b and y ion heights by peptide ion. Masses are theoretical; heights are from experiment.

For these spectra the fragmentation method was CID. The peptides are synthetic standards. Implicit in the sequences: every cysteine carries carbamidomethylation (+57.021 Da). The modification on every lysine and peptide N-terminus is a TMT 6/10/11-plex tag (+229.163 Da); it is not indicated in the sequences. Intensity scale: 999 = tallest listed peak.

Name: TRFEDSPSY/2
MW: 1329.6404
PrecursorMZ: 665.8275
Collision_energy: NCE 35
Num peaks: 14
269.113 40 y2
366.166 80 y3
382.219 120 b4²⁺
439.732 999 b5²⁺
453.198 100 y4
483.248 120 b6²⁺
487.319 10 b2
531.775 60 b7²⁺
575.291 230 b8²⁺
634.387 10 b3
763.430 20 b4
878.457 210 b5
965.489 80 b6
1149.574 10 b8

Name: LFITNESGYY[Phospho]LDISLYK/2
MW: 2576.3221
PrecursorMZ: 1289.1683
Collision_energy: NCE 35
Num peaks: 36
376.276 200 y1
490.323 460 b2
539.339 410 y2
603.407 460 b3
652.423 150 y3
662.344 30 y8²⁺
704.454 270 b4
739.455 440 y4
743.875 30 y9²⁺
772.386 50 y10²⁺
815.902 110 y11²⁺
818.497 579 b5
852.539 999 y5
880.423 80 y12²⁺
937.445 130 y13²⁺
947.540 729 b6
967.566 430 y6
987.969 70 y14²⁺
1034.572 420 b7
1044.511 330 y15²⁺
1080.650 310 y7
1091.593 240 b8
1118.045 140 y16²⁺
1254.657 460 b9
1323.680 240 y8
1486.743 180 y9
1497.686 270 b10
1543.765 420 y10
1610.771 150 b11
1630.797 440 y11
1725.797 420 b12
1759.839 50 y12
1838.881 290 b13
1873.882 150 y13
1925.914 50 b14
1974.930 300 y14

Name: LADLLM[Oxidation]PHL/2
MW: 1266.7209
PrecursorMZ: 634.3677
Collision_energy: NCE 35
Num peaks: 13
269.161 240 y2
343.254 60 b1
366.214 829 y3
414.291 50 b2
513.249 150 y4
529.318 749 b3
568.820 999 b8²⁺
642.402 150 b4
739.417 200 y6
755.486 430 b5
854.444 10 y7
902.522 759 b6
925.481 20 y8

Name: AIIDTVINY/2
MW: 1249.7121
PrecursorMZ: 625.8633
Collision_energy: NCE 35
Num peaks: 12
296.124 506 y2
409.208 291 y3
414.291 38 b2
508.277 25 y4
527.375 126 b3
609.324 51 y5
642.402 25 b4
724.351 13 y6
743.450 101 b5
842.518 936 b6
955.603 999 b7
1069.646 51 b8

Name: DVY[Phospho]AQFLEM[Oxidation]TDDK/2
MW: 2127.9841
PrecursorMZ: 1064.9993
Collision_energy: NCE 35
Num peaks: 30
345.197 40 b1
376.276 300 y1
444.266 20 b2
491.303 80 y2
492.231 20 y6²⁺
606.330 30 y3
622.307 20 y8²⁺
686.337 30 y9²⁺
687.295 370 b3
707.377 40 y4
721.855 20 y10²⁺
758.332 200 b4
843.370 220 y11²⁺
854.413 50 y5
886.391 70 b5
892.904 60 y12²⁺
983.455 110 y6
1033.459 999 b6
1096.539 30 y7
1146.543 50 b7
1243.608 40 y8
1275.586 90 b8
1371.666 20 y9
1422.621 20 b9
1442.703 20 y10
1523.669 20 b10
1638.696 50 b11
1685.733 20 y11
1753.723 80 b12
1784.802 10 y12

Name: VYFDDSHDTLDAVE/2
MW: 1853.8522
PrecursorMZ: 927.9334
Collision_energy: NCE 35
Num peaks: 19
547.261 10 b7²⁺
604.775 70 b8²⁺
647.325 20 y6
655.299 140 b9²⁺
682.286 20 y12²⁺
711.841 110 b10²⁺
754.397 90 b4
762.352 20 y7
769.354 649 b11²⁺
804.873 999 b12²⁺
854.407 679 b13²⁺
869.424 110 b5
899.411 20 y8
956.456 20 b6
986.443 30 y9
1093.515 30 b7
1101.469 20 y10
1208.542 30 b8
1309.590 10 b9

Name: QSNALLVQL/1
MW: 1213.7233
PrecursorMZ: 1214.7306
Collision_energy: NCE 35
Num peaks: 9
358.229 10 b1
445.261 20 b2
559.304 90 b3
630.341 210 b4
743.425 480 b5
856.509 829 b6
857.509 40 y8
955.577 999 b7
1083.636 519 b8

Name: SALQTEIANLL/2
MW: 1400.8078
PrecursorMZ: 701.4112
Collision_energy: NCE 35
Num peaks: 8
430.266 400 y4
543.350 400 y5
629.382 200 b4
672.393 200 y6
859.472 800 b6
972.556 999 b7
1043.593 400 b8
1157.636 400 b9

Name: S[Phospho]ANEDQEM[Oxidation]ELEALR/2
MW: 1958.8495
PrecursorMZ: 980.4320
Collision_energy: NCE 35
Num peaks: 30
288.203 10 y2
359.240 230 y3
397.169 150 b1
439.226 10 y7²⁺
468.206 30 b2
488.283 130 y4
503.747 30 y8²⁺
582.249 100 b3
601.367 350 y5
625.290 20 y10²⁺
711.291 260 b4
730.409 200 y6
746.833 150 y12²⁺
782.351 20 y13²⁺
826.318 919 b5
877.445 300 y7
954.377 150 b6
1006.487 140 y8
1083.419 190 b7
1134.546 999 y9
1230.455 60 b8
1249.573 320 y10
1359.497 90 b9
1378.615 90 y11
1472.581 90 b10
1492.658 120 y12
1563.696 180 y13
1601.624 140 b11
1672.661 50 b12
1785.745 110 b13

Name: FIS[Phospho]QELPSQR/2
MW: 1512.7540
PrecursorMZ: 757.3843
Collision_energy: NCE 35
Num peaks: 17
303.178 20 y2
377.239 160 b1
390.210 30 y3
487.262 999 y4
490.323 150 b2
512.727 20 y8²⁺
569.269 50 y9²⁺
600.346 649 y5
657.321 20 b3
729.389 999 y6
785.380 20 b4
857.448 380 y7
914.422 290 b5
1024.446 80 y8
1027.506 699 b6
1137.530 50 y9
1339.650 30 b9

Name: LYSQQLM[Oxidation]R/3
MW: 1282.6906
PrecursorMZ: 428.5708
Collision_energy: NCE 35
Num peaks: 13
175.119 70 y1
282.152 20 y4²⁺
322.154 110 y2
343.254 30 b1
346.181 70 y5²⁺
389.697 579 y6²⁺
435.238 250 y3
506.318 999 b2
563.297 549 y4
593.350 80 b3
691.356 50 y5
721.408 20 b4
778.388 70 y6

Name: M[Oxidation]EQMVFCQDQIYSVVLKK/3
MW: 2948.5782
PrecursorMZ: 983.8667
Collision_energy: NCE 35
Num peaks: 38
367.270 67 y2²⁺
376.276 444 y1
377.206 133 b1
423.812 133 y3²⁺
473.347 211 y4²⁺
506.248 111 b2
522.881 133 y5²⁺
566.397 222 y6²⁺
634.307 155 b3
647.929 433 y7²⁺
704.471 166 y8²⁺
733.534 699 y2
765.347 333 b4
768.500 999 y9²⁺
826.013 178 y10²⁺
846.618 888 y3
864.416 921 b5
890.043 178 y11²⁺
945.686 999 y4
970.058 133 y12²⁺
1011.484 566 b6
1043.592 611 y13²⁺
1044.755 555 y5
1093.126 322 y14²⁺
1131.786 666 y6
1158.647 255 y15²⁺
1171.515 189 b7
1222.676 222 y16²⁺
1287.197 400 y17²⁺
1294.850 821 y7
1299.573 111 b8
1407.934 122 y8
1414.600 211 b9
1535.993 55 y9
1542.659 78 b10
1651.019 44 y10
1655.743 55 b11
1818.806 22 b12

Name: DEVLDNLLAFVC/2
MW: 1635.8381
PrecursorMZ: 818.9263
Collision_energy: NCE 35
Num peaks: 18
278.117 182 y2
345.197 136 b1
425.185 91 y3
496.222 182 y4
573.308 45 b3
609.307 91 y5
686.392 136 b4
722.391 999 y6
801.419 681 b5
915.462 136 b6
951.460 182 y8
1028.546 227 b7
1064.544 136 y9
1141.630 500 b8
1212.667 590 b9
1292.656 91 y11
1359.736 545 b10
1458.804 227 b11

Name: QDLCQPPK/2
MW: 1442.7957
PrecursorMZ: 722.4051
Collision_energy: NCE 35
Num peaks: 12
358.229 100 b1
376.276 500 y1
473.328 779 y2
570.381 999 y3
586.340 220 b3
698.440 60 y4
746.370 230 b4
858.471 170 y5
874.429 929 b5
971.555 390 y6
1068.535 20 b7
1086.582 150 y7